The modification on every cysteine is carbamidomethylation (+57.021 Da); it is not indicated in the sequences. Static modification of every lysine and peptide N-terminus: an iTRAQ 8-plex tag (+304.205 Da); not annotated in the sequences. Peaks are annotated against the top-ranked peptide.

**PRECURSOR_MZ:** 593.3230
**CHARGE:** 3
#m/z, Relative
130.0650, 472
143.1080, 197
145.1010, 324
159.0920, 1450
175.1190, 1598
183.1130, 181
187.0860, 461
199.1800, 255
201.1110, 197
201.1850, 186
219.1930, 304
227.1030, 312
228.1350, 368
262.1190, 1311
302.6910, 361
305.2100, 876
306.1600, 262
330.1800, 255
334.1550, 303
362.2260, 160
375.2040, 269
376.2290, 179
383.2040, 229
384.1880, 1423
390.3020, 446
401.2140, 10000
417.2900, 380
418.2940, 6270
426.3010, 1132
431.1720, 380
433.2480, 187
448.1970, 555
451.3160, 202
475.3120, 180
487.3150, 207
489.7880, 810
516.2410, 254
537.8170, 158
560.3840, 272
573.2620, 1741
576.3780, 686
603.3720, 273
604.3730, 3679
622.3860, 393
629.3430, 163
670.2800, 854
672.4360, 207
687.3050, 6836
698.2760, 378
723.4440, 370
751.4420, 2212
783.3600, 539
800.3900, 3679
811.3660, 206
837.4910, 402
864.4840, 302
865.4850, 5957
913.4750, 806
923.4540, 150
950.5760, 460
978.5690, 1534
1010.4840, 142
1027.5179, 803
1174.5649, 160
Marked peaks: [(175.1190, "y1 +R"), (401.2140, "y3 +PE"), (201.1110, "y3++"), (516.2410, "y4 +D"), (573.2620, "y5 +G"), (687.3050, "y6 +N"), (800.3900, "y7 +L"), (913.4750, "y8 +L"), (1027.5179, "y9 +N"), (418.2940, "b1 +I"), (604.3730, "b2 +W"), (751.4420, "b3 +F"), (865.4850, "b4 +N"), (978.5690, "b5 +L"), (383.2040, "y3-H2O"), (384.1880, "y3-NH3"), (670.2800, "y6-NH3"), (783.3600, "y7-NH3"), (1010.4840, "y9-NH3"), (390.3020, "a1"), (576.3780, "a2"), (723.4440, "a3"), (837.4910, "a4"), (950.5760, "a5"), (227.1030, "PE internal"), (228.1350, "NL internal"), (262.1190, "FN internal"), (306.1600, "WF-CO internal"), (334.1550, "WF internal"), (375.2040, "FNL internal"), (448.1970, "WFN internal"), (159.0920, "imm W"), (305.2100, "cleaved tag")]
Proposed sequence: IWFNLLNGDPER
How sure: 99%
Monoisotopic mass: 1776.9466 Da; Share of listed intensity explained: 86%; Bonds covered: 10 of 11; Neutral mass: 1776.947 Da; Order taken from the database: P10-E11

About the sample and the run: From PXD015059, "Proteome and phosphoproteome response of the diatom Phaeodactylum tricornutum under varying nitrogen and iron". Taxonomy: Phaeodactylum tricornutum. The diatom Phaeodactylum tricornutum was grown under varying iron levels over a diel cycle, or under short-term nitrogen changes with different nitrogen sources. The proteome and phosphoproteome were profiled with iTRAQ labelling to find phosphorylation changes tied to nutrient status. Recorded for this sample: material: cells. Cleavage enzyme: trypsin. Instrument of acquisition: LTQ Orbitrap Velos.